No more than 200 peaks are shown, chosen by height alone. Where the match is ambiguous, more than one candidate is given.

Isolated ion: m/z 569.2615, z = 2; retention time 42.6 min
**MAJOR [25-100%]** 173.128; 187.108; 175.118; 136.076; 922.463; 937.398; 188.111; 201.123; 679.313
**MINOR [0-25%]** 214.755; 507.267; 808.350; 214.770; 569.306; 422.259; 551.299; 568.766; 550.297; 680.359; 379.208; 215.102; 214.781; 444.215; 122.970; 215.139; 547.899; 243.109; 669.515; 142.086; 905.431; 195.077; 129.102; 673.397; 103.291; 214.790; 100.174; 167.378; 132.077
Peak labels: 175.118 y1 +R; 379.208 y3 +FG; 507.267 y5 +GA; 679.313 y7 +GD; 808.350 y8 +E; 937.398 y9 +E; 201.123 b2 +SI; 173.128 a2
Shortlist:
1. SIEEGDGAFGR, probability 0.99
Modified residues: none | Share of listed intensity explained: 39% | Bond coverage: 6 of 10 | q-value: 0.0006 | Source protein: GRB10-interacting GYF protein 1 (Gigyf1, Q99MR1) | Position in protein: 137-147 | Organism: Mus musculus | Residues whose order the peaks leave open: S1-I2, G5-D6, G7-A8, F9-G10

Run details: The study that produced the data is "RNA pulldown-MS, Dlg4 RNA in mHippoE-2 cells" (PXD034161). The sample analysed here came from Mus musculus. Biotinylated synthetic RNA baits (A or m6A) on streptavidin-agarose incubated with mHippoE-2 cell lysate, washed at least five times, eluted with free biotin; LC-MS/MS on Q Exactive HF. The proteins had been digested by trypsin. Spectrometer: Q Exactive HF.